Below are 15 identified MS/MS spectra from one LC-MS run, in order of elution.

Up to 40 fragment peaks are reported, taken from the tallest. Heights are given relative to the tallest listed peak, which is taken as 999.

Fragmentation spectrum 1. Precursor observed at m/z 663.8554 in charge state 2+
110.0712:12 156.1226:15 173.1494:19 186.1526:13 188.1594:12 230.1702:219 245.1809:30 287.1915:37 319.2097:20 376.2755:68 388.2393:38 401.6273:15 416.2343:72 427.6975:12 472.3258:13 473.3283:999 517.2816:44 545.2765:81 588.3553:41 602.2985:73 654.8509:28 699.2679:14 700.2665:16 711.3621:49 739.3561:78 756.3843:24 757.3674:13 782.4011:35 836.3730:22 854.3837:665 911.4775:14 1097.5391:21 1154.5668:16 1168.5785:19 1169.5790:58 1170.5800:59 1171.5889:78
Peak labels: 376.2755 is y1; 473.3283 is y2; 588.3553 is y3; 911.4775 is y6; 287.1915 is b1; 416.2343 is b2; 545.2765 is b3; 602.2985 is b4; 739.3561 is b5; 854.3837 is b6; 427.6975 is b6 2+; 836.3730 is b6-H2O; 388.2393 is a2; 517.2816 is a3; 711.3621 is a5; 654.8509 is precursor-H2O 2+; 110.0712 is imm(H); 230.1702 is intact tag
Putative peptide: (+229.16)-GEEGHDPK(+229.16), 0.99

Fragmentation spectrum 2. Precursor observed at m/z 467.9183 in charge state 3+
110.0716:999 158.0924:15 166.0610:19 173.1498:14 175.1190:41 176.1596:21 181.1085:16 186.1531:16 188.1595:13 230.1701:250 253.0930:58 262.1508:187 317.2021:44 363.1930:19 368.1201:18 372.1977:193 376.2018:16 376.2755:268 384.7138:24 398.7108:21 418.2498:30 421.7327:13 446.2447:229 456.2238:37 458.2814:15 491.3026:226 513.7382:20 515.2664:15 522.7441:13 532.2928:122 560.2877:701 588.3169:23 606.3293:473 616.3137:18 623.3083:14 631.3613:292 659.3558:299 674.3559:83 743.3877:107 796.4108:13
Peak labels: 376.2755 is y1; 491.3026 is y2; 606.3293 is y3; 743.3877 is y4; 372.1977 is y4 2+; 421.7327 is y5 2+; 317.2021 is b1; 446.2447 is b2; 560.2877 is b3; 659.3558 is b4; 796.4108 is b5; 398.7108 is b5 2+; 456.2238 is b6 2+; 513.7382 is b7 2+; 588.3169 is y3-H2O; 363.1930 is y4-H2O 2+; 418.2498 is a2; 532.2928 is a3; 631.3613 is a4; 253.0930 is int. HD; 368.1201 is int. HDD; 110.0716 is imm(H); 230.1701 is intact tag
Putative peptide: (+229.16)-SENVHDDK(+229.16), 0.99

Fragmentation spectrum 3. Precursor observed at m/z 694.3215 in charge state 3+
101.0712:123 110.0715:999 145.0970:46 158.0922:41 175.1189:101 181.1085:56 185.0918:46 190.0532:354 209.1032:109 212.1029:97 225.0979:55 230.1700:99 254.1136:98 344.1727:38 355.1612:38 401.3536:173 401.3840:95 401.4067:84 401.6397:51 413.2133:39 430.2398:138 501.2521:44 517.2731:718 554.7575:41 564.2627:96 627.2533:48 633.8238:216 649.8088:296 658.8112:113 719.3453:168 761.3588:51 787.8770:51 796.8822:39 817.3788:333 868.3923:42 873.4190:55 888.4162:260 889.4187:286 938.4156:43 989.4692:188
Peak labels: 175.1189 is y1; 430.2398 is y4; 517.2731 is y5; 817.3788 is y9; 888.4162 is y10; 989.4692 is y11; 190.0532 is b1; 627.2533 is b5; 868.3923 is b8; 158.0922 is y1-NH3; 413.2133 is y4-NH3; 554.7575 is y12-H2O 2+; 719.3453 is y16-NH3 2+; 873.4190 is y19-H2O 2+; 254.1136 is b2-CH4SO; 355.1612 is b3-CH4SO; 181.1085 is int. AH-CO; 185.0918 is int. SP; 209.1032 is int. AH; 225.0979 is int. SH; 101.0712 is imm(Q); 110.0715 is imm(H); 889.4187 is y10 iso1
Putative peptide: (+42.01)-M(+15.99)QTAHAGLSHTAGGADSPTGR, 0.90

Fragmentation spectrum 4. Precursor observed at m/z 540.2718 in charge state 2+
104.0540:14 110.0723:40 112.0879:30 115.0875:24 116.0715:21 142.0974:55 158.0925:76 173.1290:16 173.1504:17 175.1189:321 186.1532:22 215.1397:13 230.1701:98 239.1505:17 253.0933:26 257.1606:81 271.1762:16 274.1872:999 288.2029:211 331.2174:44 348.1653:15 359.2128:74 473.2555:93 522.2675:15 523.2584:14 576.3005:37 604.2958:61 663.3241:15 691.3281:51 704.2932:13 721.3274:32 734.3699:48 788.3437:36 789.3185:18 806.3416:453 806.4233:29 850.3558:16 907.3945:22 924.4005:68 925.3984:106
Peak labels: 175.1189 is y1; 274.1872 is y2; 721.3274 is y6; 359.2128 is b1; 473.2555 is b2; 604.2958 is b3; 691.3281 is b4; 158.0925 is y1-NH3; 257.1606 is y2-NH3; 788.3437 is b5-H2O; 331.2174 is a1; 576.3005 is a3; 104.0540 is imm(M); 112.0879 is imm(R-NH3); 230.1701 is intact tag
Putative peptide: (+229.16)-ENMSDVR, 0.99

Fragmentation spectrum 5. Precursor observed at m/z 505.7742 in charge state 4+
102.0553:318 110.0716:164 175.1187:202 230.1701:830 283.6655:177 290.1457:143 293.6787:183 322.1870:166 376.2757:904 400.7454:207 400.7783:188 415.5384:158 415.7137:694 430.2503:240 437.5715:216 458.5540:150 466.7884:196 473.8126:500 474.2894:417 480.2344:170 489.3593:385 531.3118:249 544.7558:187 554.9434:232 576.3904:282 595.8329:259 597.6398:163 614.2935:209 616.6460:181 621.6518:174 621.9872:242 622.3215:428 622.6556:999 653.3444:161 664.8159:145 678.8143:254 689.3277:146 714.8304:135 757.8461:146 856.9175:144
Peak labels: 376.2757 is y1; 489.3593 is y2; 576.3904 is y3; 466.7884 is y6 2+; 531.3118 is y7 2+; 595.8329 is y8 2+; 653.3444 is y9 2+; 430.2503 is b2; 293.6787 is b3 2+; 415.7137 is b5 2+; 480.2344 is b6 2+; 544.7558 is b7 2+; 415.5384 is b8 3+; 458.5540 is b9 3+; 614.2935 is b8-NH3 2+; 678.8143 is b9-NH3 2+; 757.8461 is b11-NH3 2+; 102.0553 is imm(E); 230.1701 is intact tag
Putative peptide: (+229.16)-AEREDEEREASLK(+229.16), 0.99

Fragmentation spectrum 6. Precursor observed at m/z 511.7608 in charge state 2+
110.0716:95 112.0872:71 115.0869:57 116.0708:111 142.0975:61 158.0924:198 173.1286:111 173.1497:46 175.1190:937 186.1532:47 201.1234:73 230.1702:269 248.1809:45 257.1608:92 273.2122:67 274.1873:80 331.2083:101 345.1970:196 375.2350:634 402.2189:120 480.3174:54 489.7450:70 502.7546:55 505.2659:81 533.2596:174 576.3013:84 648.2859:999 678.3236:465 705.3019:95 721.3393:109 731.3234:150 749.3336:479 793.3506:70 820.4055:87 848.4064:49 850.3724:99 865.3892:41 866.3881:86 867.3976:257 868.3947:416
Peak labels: 175.1190 is y1; 274.1873 is y2; 375.2350 is y3; 678.3236 is y6; 345.1970 is b1; 402.2189 is b2; 533.2596 is b3; 648.2859 is b4; 749.3336 is b5; 848.4064 is b6; 158.0924 is y1-NH3; 257.1608 is y2-NH3; 731.3234 is b5-H2O; 505.2659 is a3; 721.3393 is a5; 820.4055 is a6; 502.7546 is precursor-H2O 2+; 173.1286 is int. TV-CO; 201.1234 is int. TV; 112.0872 is imm(R-NH3); 230.1702 is intact tag
Putative peptide: (+229.16)-DGMDTVR, 0.99

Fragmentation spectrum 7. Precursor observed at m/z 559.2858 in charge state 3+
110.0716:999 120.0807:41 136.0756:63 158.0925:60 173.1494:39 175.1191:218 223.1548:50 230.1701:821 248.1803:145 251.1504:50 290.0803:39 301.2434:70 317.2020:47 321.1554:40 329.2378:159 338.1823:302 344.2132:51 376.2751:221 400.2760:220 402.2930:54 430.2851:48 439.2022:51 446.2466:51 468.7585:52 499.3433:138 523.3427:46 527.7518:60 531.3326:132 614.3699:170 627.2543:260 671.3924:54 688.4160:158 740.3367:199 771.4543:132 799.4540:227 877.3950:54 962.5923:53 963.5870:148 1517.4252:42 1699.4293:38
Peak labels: 175.1191 is y1; 338.1823 is y2; 627.2543 is y4; 740.3367 is y5; 877.3950 is y6; 439.2022 is y6 2+; 329.2378 is b1; 400.2760 is b2; 499.3433 is b3; 614.3699 is b4; 671.3924 is b5; 799.4540 is b6; 468.7585 is b7 2+; 158.0925 is y1-NH3; 321.1554 is y2-NH3; 301.2434 is a1; 771.4543 is a6; 223.1548 is int. HI-CO; 251.1504 is int. HI; 290.0803 is int. C(+57.02)E; 110.0716 is imm(H); 136.0756 is imm(Y); 230.1701 is intact tag
Putative peptide: (+229.16)-VAVDGQHIC(+57.02)EYR, 0.99

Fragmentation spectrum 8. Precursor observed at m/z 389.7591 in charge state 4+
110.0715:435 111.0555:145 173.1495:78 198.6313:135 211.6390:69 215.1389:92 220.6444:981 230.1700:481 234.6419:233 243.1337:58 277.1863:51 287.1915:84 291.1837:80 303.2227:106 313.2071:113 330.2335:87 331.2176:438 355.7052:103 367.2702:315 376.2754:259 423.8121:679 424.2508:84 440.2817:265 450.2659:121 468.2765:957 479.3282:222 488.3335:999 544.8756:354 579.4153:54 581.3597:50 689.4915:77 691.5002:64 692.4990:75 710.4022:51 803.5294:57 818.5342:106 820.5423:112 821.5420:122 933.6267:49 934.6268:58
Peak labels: 376.2754 is y1; 367.2702 is y2 2+; 423.8121 is y3 2+; 488.3335 is y4 2+; 544.8756 is y5 2+; 331.2176 is b1; 468.2765 is b2; 234.6419 is b2 2+; 581.3597 is b3; 291.1837 is b3 2+; 710.4022 is b4; 355.7052 is b4 2+; 479.3282 is y4-H2O 2+; 450.2659 is b2-H2O; 303.2227 is a1; 440.2817 is a2; 215.1389 is int. LE-CO; 243.1337 is int. LE; 110.0715 is imm(H); 230.1700 is intact tag
Putative peptide: (+229.16)-THLELK(+229.16)K(+229.16), 0.99

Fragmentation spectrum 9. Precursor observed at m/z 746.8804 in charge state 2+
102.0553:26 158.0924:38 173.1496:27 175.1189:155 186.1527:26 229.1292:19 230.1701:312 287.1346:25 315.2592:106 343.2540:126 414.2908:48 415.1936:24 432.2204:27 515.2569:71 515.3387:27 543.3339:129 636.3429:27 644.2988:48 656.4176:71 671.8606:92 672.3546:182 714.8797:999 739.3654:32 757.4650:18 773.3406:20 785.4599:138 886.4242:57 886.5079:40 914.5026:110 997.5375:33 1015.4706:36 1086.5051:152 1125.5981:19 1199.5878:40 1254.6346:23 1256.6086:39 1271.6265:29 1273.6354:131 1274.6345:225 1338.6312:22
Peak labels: 175.1189 is y1; 432.2204 is y3; 343.2540 is b1; 414.2908 is b2; 543.3339 is b3; 656.4176 is b4; 785.4599 is b5; 914.5026 is b6; 158.0924 is y1-NH3; 287.1346 is y2-NH3; 415.1936 is y3-NH3; 515.2569 is y4-CH4SO; 644.2988 is y5-CH4SO; 773.3406 is y6-CH4SO; 886.4242 is y7-CH4SO; 1015.4706 is y8-CH4SO; 1086.5051 is y9-CH4SO; 997.5375 is b7-CH4SO; 1125.5981 is b8-CH4SO; 1254.6346 is b9-CH4SO; 315.2592 is a1; 515.3387 is a3; 757.4650 is a5; 886.5079 is a6; 714.8797 is precursor-CH4SO 2+; 102.0553 is imm(E); 230.1701 is intact tag
Putative peptide: (+229.16)-IAELEEM(+15.99)QER, 0.99

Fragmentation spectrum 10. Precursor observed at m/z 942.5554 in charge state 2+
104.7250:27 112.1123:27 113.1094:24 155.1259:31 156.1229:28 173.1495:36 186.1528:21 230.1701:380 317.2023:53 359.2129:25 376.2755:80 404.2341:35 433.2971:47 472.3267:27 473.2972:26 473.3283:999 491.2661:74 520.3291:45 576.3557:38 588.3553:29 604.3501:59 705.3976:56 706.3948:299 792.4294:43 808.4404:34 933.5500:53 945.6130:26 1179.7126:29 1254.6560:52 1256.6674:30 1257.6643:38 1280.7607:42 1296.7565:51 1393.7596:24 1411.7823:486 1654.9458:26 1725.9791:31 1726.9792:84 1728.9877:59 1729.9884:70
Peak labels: 376.2755 is y1; 473.3283 is y2; 588.3553 is y3; 945.6130 is y4; 1179.7126 is y6; 1280.7607 is y7; 317.2023 is b1; 404.2341 is b2; 491.2661 is b3; 604.3501 is b4; 705.3976 is b5; 792.4294 is b6; 1296.7565 is b8; 1411.7823 is b9; 706.3948 is b9 2+; 1393.7596 is b9-H2O; 576.3557 is a4; 933.5500 is precursor-H2O 2+; 230.1701 is intact tag
Putative peptide: (+229.16)-SSSITSFK(+229.16)DPK(+229.16), 0.99

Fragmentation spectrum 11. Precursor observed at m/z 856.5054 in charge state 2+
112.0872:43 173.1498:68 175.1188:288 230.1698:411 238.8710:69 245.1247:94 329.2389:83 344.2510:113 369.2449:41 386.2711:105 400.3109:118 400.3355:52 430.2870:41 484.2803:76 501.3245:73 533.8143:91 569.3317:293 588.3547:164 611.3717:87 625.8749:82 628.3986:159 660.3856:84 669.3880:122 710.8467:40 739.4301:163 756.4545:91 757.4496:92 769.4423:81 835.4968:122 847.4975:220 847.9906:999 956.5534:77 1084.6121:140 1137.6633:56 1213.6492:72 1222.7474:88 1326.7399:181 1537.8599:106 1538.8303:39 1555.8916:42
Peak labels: 175.1188 is y1; 956.5534 is y9; 1084.6121 is y10; 1213.6492 is y11; 1326.7399 is y12; 386.2711 is b1; 628.3986 is b3; 756.4545 is b4; 484.2803 is b6 2+; 533.8143 is b7 2+; 1137.6633 is b8; 569.3317 is b8 2+; 625.8749 is b9 2+; 669.3880 is b10 2+; 769.4423 is b12 2+; 245.1247 is y2-NH3; 611.3717 is b3-NH3; 739.4301 is b4-NH3; 835.4968 is b5-H2O; 660.3856 is b10-H2O 2+; 847.4975 is precursor-H2O 2+; 847.9906 is precursor-NH3 2+; 112.0872 is imm(R-NH3); 230.1698 is intact tag
Putative peptide: (+229.16)-RLEQPNVAISLSR, 0.99

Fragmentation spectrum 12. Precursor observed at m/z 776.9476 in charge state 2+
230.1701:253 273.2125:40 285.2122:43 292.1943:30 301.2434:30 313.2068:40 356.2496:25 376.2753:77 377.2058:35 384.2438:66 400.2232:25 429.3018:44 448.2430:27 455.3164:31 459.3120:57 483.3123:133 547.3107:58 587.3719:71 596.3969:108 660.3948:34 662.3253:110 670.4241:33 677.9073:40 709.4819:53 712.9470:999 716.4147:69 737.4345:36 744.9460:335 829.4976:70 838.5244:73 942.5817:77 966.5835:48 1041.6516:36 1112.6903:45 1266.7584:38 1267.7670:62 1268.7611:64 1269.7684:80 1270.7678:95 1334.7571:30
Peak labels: 376.2753 is y1; 377.2058 is b1; 448.2430 is b2; 547.3107 is b3; 660.3948 is b4; 459.3120 is y2-CH4SO; 587.3719 is y3-CH4SO; 716.4147 is y4-CH4SO; 829.4976 is y5-CH4SO; 942.5817 is y6-CH4SO; 1041.6516 is y7-CH4SO; 1112.6903 is y8-CH4SO; 384.2438 is b2-CH4SO; 483.3123 is b3-CH4SO; 596.3969 is b4-CH4SO; 709.4819 is b5-CH4SO; 838.5244 is b6-CH4SO; 966.5835 is b7-CH4SO; 744.9460 is precursor-CH4SO 2+; 230.1701 is intact tag
Putative peptide: (+229.16)-M(+15.99)AVLLEQM(+15.99)K(+229.16), 0.90

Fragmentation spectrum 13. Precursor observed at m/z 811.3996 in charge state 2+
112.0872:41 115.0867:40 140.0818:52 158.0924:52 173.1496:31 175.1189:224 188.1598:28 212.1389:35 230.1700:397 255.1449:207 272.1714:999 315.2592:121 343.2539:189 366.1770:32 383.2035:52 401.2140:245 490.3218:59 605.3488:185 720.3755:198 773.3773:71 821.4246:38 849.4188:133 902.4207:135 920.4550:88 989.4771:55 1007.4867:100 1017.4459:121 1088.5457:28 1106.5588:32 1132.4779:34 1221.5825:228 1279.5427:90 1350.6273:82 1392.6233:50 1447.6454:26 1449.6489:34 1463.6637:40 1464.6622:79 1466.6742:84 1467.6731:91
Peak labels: 175.1189 is y1; 272.1714 is y2; 401.2140 is y3; 773.3773 is y7; 902.4207 is y8; 1017.4459 is y9; 1132.4779 is y10; 1279.5427 is y11; 343.2539 is b1; 490.3218 is b2; 605.3488 is b3; 720.3755 is b4; 849.4188 is b5; 920.4550 is b6; 1007.4867 is b7; 1106.5588 is b8; 1221.5825 is b9; 1350.6273 is b10; 158.0924 is y1-NH3; 255.1449 is y2-NH3; 383.2035 is y3-H2O; 989.4771 is b7-H2O; 1088.5457 is b8-H2O; 315.2592 is a1; 821.4246 is a5; 112.0872 is imm(R-NH3); 230.1700 is intact tag
Putative peptide: (+229.16)-LFDDEASVDEPR, 0.99

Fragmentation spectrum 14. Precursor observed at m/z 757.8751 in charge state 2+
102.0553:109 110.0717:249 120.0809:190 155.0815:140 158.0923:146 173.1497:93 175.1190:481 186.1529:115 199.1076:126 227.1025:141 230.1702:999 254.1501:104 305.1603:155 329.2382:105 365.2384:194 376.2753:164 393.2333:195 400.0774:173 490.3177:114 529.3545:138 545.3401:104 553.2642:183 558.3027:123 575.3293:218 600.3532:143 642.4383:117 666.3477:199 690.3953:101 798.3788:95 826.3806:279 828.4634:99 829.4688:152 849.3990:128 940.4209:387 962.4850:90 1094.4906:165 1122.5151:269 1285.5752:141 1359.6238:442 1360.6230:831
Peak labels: 175.1190 is y1; 575.3293 is y5; 849.3990 is y7; 962.4850 is y8; 1122.5151 is y9; 393.2333 is b1; 553.2642 is b2; 666.3477 is b3; 826.3806 is b4; 940.4209 is b5; 1094.4906 is b7; 158.0923 is y1-NH3; 305.1603 is y2-NH3; 558.3027 is y5-NH3; 365.2384 is a1; 798.3788 is a4; 155.0815 is int. PG; 254.1501 is int. PGV; 120.0809 is imm(F); 230.1702 is intact tag
Putative peptide: (+229.16)-YC(+57.02)LC(+57.02)NPGVFR, 0.99

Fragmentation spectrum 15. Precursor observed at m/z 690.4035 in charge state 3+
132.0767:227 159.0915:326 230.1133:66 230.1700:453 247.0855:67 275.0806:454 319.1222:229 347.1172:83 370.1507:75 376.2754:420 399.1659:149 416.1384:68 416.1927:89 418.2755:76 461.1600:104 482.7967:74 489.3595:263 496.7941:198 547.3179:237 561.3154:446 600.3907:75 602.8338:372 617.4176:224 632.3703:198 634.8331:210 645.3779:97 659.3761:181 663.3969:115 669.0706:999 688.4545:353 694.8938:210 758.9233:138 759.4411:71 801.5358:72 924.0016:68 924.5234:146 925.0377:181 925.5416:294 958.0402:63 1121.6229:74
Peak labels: 376.2754 is y1; 489.3595 is y2; 617.4176 is y3; 688.4545 is y4; 801.5358 is y5; 496.7941 is b4 2+; 1121.6229 is b5; 561.3154 is b5 2+; 634.8331 is b6 2+; 600.3907 is y3-NH3; 669.0706 is precursor-CH4SO 3+; 230.1700 is intact tag
Putative peptide: (+229.16)-EK(+229.16)FEEM(+15.99)IAQIK(+229.16), 0.99

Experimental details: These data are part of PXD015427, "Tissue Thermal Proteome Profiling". Sampled organism(s): Rattus norvegicus. Proteins were proteolysed with trypsin. MS2 spectra: HCD, acquired on Q Exactive.